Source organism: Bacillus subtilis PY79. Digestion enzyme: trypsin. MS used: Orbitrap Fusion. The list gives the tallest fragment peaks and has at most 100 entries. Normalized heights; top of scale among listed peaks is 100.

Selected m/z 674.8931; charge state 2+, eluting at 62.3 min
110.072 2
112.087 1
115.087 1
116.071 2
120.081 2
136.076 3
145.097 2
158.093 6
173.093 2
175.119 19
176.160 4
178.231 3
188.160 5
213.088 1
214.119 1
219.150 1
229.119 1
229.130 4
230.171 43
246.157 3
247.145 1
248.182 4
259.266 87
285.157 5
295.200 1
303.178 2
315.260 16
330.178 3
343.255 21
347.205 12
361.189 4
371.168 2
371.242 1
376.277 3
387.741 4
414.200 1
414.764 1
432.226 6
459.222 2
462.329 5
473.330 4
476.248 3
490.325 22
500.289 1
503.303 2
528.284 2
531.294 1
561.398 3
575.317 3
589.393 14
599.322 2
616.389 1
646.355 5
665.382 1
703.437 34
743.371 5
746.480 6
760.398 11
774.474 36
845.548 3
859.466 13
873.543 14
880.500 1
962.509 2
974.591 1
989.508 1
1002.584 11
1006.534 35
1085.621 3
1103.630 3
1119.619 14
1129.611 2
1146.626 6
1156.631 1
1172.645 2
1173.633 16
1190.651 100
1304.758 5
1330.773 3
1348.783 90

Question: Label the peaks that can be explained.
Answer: [(175.119, "y1"), (246.157, "y2"), (347.205, "y3"), (476.248, "y4"), (575.317, "y5"), (646.355, "y6"), (760.398, "y7"), (859.466, "y8"), (1006.534, "y9"), (343.255, "b1"), (490.325, "b2"), (589.393, "b3"), (703.437, "b4"), (774.474, "b5"), (873.543, "b6"), (1002.584, "b7"), (1103.630, "b8"), (158.093, "y1-NH3"), (229.130, "y2-NH3"), (330.178, "y3-NH3"), (459.222, "y4-NH3"), (743.371, "y7-NH3"), (989.508, "y9-NH3"), (1085.621, "b8-H2O"), (315.260, "a1"), (462.329, "a2"), (561.398, "a3"), (746.480, "a5"), (845.548, "a6"), (974.591, "a7"), (1348.783, "prec"), (145.097, "internal TA-CO"), (173.093, "internal TA"), (214.119, "internal VN"), (219.150, "internal FV-CO"), (229.119, "internal VE"), (247.145, "internal FV"), (285.157, "internal VNA"), (361.189, "internal FVN"), (414.200, "internal NAVE"), (432.226, "internal FVNA"), (112.087, "imm R-NH3"), (120.081, "imm F"), (230.171, "intact tag")]

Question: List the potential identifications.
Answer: (+229.16)-LFVNAVETAR
Probability: 0.99

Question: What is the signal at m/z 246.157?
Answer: mz=246.157; ion=y2; description=the last 2 residues (AR), charge 1+

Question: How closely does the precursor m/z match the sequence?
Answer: Error in ppm: +0.2 (calculated m/z 674.8929).

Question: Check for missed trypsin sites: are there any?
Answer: Zero missed sites.

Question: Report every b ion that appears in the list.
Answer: b1, b2, b3, b4, b5, b6, b7 and b8.